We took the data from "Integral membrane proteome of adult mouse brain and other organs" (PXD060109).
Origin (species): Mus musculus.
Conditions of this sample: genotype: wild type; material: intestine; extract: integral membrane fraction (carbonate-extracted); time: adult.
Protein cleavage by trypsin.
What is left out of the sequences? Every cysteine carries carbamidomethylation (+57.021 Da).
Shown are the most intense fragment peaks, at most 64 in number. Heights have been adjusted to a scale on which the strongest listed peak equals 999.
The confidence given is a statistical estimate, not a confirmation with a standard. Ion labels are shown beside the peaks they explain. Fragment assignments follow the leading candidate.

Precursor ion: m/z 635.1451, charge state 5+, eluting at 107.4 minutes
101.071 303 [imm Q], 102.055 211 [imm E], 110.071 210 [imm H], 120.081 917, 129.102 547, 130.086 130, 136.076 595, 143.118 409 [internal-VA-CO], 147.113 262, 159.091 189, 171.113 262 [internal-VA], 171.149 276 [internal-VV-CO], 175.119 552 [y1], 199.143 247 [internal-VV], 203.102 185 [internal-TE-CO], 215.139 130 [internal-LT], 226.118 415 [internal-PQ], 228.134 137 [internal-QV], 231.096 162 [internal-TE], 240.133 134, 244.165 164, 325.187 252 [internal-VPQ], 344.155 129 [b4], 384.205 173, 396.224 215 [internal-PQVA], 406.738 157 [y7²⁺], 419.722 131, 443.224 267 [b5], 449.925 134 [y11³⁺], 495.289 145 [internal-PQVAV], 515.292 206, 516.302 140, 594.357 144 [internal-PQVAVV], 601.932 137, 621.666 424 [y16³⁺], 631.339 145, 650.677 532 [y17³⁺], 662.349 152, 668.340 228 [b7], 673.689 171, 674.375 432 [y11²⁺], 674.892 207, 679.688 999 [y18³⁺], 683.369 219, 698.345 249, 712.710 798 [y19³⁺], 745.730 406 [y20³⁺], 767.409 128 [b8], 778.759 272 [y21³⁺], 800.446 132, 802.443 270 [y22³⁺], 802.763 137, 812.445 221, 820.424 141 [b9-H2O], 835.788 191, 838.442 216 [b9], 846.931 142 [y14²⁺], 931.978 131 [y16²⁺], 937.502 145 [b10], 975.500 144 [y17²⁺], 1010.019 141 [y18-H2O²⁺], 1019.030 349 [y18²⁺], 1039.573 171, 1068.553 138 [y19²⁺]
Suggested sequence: ASQGVPQVAVVVSSGLTEDHIREPAEALRR
Conf.: 0.90
Alternative assignments: n/a
Mods: none
Elemental formula: C135H227N43O45
Calculated mass: 3170.6796 Da
Error: +3.0 ppm
Cleavages seen: 14 of 29
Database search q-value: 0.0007
Protein: Collagen alpha-4(VI) chain (Col6a4, A2AX52)
Taxon: Mus musculus